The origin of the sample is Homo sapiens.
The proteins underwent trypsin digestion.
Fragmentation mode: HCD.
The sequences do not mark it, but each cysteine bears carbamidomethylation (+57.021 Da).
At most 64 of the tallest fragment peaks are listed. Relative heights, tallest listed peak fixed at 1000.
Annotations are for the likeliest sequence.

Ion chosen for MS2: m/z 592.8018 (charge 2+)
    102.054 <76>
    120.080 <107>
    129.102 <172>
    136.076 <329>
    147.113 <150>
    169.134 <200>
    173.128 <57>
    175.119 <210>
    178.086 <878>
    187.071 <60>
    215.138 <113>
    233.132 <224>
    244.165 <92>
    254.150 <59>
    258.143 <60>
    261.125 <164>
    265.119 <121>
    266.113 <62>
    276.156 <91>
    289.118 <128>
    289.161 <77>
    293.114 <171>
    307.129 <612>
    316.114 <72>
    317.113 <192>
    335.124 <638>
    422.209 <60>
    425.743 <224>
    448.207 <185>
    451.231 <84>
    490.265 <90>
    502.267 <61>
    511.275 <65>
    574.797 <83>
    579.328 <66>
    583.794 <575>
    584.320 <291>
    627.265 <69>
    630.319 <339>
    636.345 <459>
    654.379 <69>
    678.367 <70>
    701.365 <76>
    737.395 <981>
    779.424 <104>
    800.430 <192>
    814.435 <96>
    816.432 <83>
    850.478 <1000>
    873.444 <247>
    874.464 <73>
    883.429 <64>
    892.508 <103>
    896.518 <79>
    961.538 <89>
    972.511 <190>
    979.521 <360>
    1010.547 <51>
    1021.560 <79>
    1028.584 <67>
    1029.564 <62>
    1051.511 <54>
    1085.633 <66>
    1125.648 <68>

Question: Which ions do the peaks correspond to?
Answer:
mz,ion
102.054,immonium E
120.080,immonium F
136.076,immonium Y
175.119,y1
178.086,a1
215.138,internal-LT
307.129,a2
317.113,b2-H2O
335.124,b2
425.743,y7^2+
448.207,b3
451.231,y3
490.265,y8^2+
579.328,y4
583.794,parent-H2O^2+
636.345,y5
737.395,y6
850.478,y7
979.521,y8

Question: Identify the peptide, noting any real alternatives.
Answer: (ac)-YELTGKFER (0.99)

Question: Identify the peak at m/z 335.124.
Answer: Ion: b2. m/z: 335.124. Corresponds to the first 2 residues (YE), charge 1+.

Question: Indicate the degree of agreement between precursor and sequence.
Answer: Theoretical m/z 592.8009; mass error +1.4 ppm.